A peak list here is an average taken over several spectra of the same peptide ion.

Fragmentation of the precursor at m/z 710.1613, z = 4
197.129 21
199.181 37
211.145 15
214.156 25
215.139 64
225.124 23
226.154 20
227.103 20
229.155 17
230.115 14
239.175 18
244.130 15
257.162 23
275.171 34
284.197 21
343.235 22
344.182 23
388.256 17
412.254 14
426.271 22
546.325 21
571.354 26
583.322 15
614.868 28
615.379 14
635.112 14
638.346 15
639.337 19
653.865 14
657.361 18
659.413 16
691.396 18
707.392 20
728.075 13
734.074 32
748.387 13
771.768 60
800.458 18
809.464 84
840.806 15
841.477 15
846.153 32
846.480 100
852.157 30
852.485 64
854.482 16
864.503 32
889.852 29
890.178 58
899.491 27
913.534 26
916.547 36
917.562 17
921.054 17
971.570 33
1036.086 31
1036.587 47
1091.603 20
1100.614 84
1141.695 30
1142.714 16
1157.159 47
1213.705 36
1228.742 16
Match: VALQLIEETLKELESPKGSLLSAIQK
Confidence in the match: 99%
Modifications: none; Formula: C127H221N31O41; Calculated monoisotopic mass: 2836.6161 Da; Order not shown by the fragments: E12-E14, P16-K17, G18-L20, S22-A23, Q25-K26
Peak labels:
  197.129 internal TL-H2O
  215.139 internal TL
  226.154 internal PK
  257.162 y2-H2O+
  275.171 y2+
  284.197 b3+
  343.235 internal TLK
  344.182 internal ETL
  388.256 y3+
  412.254 b4+
  426.271 internal ALQL
  546.325 y5+
  571.354 y11++
  614.868 y12++
  615.379 y12++ M+1
  659.413 y6+
  734.074 y20+++
  771.768 y21+++
  800.458 y15++
  809.464 y22+++
  852.157 y23+++
  852.485 y23+++ M+1
  864.503 y16++
  889.852 y24+++
  890.178 y24+++ M+1
  913.534 y25+++
  916.547 y9+
  917.562 y9+ M+1
  921.054 y17++
  971.570 y18++
  1036.086 y19++
  1036.587 y19++ M+1
  1091.603 y20-H2O++
  1100.614 y20++
  1141.695 y11+
  1142.714 y11+ M+1
  1157.159 y21++
  1213.705 y22++
  1228.742 y12+

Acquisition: Source organism: Escherichia coli. Dissociation method: HCD.